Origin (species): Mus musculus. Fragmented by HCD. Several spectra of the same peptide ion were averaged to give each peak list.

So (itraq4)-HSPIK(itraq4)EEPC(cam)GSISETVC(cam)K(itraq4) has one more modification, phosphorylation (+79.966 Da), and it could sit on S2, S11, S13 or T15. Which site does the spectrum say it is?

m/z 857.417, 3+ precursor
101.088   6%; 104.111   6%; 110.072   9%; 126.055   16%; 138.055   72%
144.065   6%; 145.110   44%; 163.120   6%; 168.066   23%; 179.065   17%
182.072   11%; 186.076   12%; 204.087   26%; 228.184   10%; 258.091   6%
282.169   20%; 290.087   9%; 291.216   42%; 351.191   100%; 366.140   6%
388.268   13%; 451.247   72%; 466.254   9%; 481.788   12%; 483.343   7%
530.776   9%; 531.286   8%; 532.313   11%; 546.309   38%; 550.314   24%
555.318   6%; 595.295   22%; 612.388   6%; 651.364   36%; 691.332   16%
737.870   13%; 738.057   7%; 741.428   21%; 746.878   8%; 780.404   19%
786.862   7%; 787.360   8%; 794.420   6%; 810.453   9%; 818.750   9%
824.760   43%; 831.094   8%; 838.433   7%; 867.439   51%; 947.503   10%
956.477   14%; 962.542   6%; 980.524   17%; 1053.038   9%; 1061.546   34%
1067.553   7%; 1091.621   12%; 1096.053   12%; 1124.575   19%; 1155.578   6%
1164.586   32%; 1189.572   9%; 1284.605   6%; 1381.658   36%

b7++ at 595.295, y16++ at 1061.546 and y11+ at 1381.658 can be matched with the modification on S2, but not with it on S11. ion(s): y6+ at 867.439, y16++ at 1061.546 and y11+ at 1381.658 | fits: S2 | does not fit: S13. S2 accounts for y4+ at 651.364, y6+ at 867.439 and y11+ at 1381.658, which T15 cannot do. The modification is placed on S2, which gives (itraq4)-HS(ph)PIK(itraq4)EEPC(cam)GSISETVC(cam)K(itraq4).

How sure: 99%
Fragment annotation:
y1+	291.216
y2+	451.247
y3+	550.314
y4+	651.364
y5+	780.404
y6+	867.439
y7+	980.524
y8+	1067.553
y9+	1124.575
y10+	1284.605
y11+	1381.658
y11++	691.332
y14++	956.477
y16++	1061.546
b1+	282.169
b5++	466.254
b6++	530.776
b7++	595.295
y16-NH3++	1053.038
y17-H3PO4++	1096.053
b2-H3PO4+	351.191
b6-H3PO4++	481.788
b7-H3PO4+	1091.621
b7-H3PO4++	546.309
b11-H3PO4++	746.878
b11-H2O++	786.862
b11-NH3++	787.360
prec-H3PO4+++	824.760
internal-PC(cam)	258.091
internal-PIK(itraq4)	483.343
internal-K(itraq4)EE	531.286
internal-PIK(itraq4)E	612.388
internal-PIK(itraq4)EE	741.428
imm. H	110.072
cleaved tag	145.110